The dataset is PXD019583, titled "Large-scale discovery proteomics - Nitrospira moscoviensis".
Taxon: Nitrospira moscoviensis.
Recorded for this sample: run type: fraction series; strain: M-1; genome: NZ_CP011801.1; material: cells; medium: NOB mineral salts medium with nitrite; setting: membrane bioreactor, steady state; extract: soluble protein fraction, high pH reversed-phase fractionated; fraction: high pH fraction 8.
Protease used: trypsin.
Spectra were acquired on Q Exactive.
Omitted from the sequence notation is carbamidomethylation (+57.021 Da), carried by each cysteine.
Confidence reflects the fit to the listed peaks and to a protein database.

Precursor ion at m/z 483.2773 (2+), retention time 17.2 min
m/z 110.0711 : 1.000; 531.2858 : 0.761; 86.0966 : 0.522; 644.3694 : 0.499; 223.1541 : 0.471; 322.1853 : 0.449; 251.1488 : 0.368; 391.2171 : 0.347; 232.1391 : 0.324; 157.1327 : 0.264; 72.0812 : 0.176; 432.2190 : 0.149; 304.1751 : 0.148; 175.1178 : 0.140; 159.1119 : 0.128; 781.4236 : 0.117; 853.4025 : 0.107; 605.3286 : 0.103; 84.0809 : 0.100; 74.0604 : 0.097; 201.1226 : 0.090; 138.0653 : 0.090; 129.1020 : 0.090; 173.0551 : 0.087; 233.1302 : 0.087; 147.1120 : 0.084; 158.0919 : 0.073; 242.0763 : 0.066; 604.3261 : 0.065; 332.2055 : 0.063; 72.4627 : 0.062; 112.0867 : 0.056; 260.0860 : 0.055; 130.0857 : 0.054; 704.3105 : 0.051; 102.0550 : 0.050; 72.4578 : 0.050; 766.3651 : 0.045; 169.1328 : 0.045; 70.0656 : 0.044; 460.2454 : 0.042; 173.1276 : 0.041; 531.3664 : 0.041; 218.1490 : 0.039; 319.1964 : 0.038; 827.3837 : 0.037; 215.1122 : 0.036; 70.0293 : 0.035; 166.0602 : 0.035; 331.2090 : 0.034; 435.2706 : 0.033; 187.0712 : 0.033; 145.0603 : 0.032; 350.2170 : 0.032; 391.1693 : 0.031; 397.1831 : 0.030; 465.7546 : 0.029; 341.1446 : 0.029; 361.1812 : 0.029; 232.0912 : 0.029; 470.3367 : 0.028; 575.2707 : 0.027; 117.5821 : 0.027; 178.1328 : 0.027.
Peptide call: AIHIVAEGR
Match probability: 0.65
Close rivals: AIHLVAEGR (0.35)
Precursor neutral mass: 964.540 Da
Ion assignments (best match): 110.07 is immonium H, 531.29 is y5, 86.10 is immonium L/I, 644.37 is y6, 223.15 is int IH-28, 322.19 is b3, 251.15 is int IH, 391.22 is y7^2, 232.14 is y2, 157.13 is a2, 72.08 is immonium V, 432.22 is y4, 304.18 is b3-18, 175.12 is y1, 781.42 is y7, 158.09 is y1-17, 112.09 is immonium R-17, 102.06 is immonium E, 215.11 is y2-17, 435.27 is b4, 187.07 is int EG, 350.22 is int HIV, 361.18 is y3